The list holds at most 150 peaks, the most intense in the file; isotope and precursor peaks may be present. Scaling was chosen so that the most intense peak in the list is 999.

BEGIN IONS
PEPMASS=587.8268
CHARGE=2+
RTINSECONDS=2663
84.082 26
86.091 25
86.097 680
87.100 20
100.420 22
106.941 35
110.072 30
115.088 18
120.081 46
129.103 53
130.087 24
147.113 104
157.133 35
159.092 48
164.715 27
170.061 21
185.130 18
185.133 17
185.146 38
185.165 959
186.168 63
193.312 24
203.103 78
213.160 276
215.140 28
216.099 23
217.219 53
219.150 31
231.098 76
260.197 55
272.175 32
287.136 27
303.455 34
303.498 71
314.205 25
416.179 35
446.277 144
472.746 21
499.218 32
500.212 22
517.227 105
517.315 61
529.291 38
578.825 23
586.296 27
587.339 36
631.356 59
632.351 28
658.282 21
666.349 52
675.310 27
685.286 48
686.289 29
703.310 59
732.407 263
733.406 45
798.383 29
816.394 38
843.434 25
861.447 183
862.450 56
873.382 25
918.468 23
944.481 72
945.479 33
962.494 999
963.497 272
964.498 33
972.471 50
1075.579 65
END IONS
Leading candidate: VITETNAWLK (almost certain, 99%)
Mods: none
Molecular formula: C54H87N13O16
Bonds covered: 9 of 9
Stretches of unproven order: none
Annotated peaks:
962.494: y8
185.165: a2
86.097: L/I immonium
213.160: b2
963.497: y8 iso1
732.407: y6
861.447: y7
446.277: y3
147.113: y1
203.103: internal TE-CO
231.098: internal TE
944.481: y8-H2O
1075.579: y9
186.168: a2 iso1
517.315: y4
631.356: y5
862.450: y7 iso1
260.197: y2
129.103: y1-H2O
159.092: W immonium
733.406: y6 iso1
529.291: y9-H2O(2+)
416.179: internal ETNA
964.498: y8 iso2
945.479: y8-H2O iso1
215.140: internal IT
287.136: internal TNA
84.082: K-NH3 immonium
314.205: b3
843.434: y7-H2O
130.087: y1-NH3
216.099: internal TN
578.825: p-H2O(2+)
472.746: y8-H2O(2+)
87.100: L/I immonium iso1

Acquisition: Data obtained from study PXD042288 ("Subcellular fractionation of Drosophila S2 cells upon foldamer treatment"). This one is from Drosophila melanogaster. Experimental condition: material: cultured cells; medium: Schneider's Drosophila medium; time: 48 h. Digestion enzyme: trypsin. Fragmentation: HCD; instrument: Q Exactive HF.